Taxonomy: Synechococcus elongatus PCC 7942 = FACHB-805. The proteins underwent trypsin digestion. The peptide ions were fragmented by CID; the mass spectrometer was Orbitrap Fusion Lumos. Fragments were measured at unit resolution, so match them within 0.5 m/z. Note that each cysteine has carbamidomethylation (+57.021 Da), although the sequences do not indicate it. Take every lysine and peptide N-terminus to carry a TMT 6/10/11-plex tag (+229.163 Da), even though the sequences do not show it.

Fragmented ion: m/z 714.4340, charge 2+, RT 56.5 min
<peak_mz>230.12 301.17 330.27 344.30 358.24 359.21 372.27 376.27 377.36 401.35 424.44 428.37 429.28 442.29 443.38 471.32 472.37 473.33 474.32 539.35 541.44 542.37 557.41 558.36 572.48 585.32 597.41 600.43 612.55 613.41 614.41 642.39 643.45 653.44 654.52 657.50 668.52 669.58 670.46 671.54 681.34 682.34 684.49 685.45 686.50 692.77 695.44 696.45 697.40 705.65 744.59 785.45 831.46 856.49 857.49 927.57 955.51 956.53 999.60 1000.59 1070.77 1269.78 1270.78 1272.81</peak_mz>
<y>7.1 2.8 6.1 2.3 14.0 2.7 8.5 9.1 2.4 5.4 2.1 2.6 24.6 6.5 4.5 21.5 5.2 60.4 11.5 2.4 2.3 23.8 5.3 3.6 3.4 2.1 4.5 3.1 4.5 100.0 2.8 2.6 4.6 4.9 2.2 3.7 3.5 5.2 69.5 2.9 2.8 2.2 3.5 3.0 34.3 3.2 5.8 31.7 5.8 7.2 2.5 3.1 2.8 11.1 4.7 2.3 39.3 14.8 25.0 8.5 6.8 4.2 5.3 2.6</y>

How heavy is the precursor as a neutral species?
Take the m/z, subtract 1.00728, multiply what remains by 2, and you get 1426.853 Da.

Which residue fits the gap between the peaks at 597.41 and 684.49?
Between the peaks lies a gap of 87.08, matching serine (S), for which the residue mass is 87.03.

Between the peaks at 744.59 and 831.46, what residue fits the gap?
The gap equals 86.87 and corresponds to serine (S), which has a residue mass of 87.03.

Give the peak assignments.
376.27	y1 +K
473.33	y2 +P
572.48	y3 +V
643.45	y4 +A
744.59	y5 +T
831.46	y6 +S
999.60	y8 +PA
1070.77	y9 +A
358.24	b1 +Q
429.28	b2 +A
597.41	b4 +PA
684.49	b5 +S
785.45	b6 +T
856.49	b7 +A
955.51	b8 +V
330.27	a1
401.35	a2
927.57	a8
377.36	y1 13C
474.32	y2 13C
857.49	b7 13C
956.53	b8 13C
1000.59	y8 13C

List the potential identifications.
QAPASTAVPK
How sure: confident
Also possible: none